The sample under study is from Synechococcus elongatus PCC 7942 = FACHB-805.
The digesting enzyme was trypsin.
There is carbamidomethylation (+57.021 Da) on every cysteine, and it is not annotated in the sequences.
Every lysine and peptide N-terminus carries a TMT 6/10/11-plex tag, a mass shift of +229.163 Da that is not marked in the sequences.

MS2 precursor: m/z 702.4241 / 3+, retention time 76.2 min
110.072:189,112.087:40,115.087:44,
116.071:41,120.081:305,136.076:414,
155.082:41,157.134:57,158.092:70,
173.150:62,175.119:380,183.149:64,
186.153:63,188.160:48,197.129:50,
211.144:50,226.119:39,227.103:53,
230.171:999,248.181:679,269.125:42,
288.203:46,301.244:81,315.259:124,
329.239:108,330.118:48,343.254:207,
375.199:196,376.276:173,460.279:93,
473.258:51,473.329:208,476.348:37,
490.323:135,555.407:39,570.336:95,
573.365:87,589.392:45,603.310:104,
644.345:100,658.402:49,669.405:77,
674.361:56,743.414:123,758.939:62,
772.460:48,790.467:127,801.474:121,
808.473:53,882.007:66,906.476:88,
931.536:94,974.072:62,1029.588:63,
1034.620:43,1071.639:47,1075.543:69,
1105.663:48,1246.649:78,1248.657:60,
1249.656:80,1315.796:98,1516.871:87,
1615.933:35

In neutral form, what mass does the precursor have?
Take the m/z, subtract 1.00728, multiply what remains by 3, and you get 2104.250 Da.

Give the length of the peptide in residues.
15 residues.

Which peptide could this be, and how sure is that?
IFVGGSPLAYIERPK
ID confidence: very strong, 99%
Also possible: none

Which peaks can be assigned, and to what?
112.087: R-NH3 immonium
120.081: F immonium
136.076: Y immonium
230.171: tag ion
315.259: a1
343.254: b1
376.276: y1
473.329: y2
490.323: b2
589.392: b3
658.402: y9^2
758.939: y12^2
772.460: b6-H2O
790.467: b6
808.473: y13^2
882.007: y14^2
1034.620: y6
1071.639: b9
1105.663: y7
1315.796: y9
1516.871: y12
1615.933: y13

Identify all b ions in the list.
b1, b2, b3, b6 and b9.